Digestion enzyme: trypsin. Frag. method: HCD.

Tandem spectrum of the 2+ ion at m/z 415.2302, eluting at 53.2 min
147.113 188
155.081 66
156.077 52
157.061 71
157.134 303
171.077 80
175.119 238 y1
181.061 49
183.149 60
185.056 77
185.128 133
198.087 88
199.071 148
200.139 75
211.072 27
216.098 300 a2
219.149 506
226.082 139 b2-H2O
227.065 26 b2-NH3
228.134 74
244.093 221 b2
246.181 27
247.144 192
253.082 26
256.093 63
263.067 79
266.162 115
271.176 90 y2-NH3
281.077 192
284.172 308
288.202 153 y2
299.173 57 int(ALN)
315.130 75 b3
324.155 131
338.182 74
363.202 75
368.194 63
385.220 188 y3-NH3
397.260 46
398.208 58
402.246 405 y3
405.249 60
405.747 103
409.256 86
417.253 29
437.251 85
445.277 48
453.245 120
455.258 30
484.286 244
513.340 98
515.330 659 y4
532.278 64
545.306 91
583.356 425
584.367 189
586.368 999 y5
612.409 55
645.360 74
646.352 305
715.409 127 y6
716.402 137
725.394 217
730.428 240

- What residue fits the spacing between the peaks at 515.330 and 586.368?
  The interval measures 71.038 and matches alanine (A), residue mass 71.037.

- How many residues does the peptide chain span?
  Length: 7 residues.

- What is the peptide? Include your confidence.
  NEALNIR (confidence 0.99)

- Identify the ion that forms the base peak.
  The annotation at m/z 586.368 is y5, which stands for the last 5 residues (ALNIR), charge 1+.

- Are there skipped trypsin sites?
  No missed sites.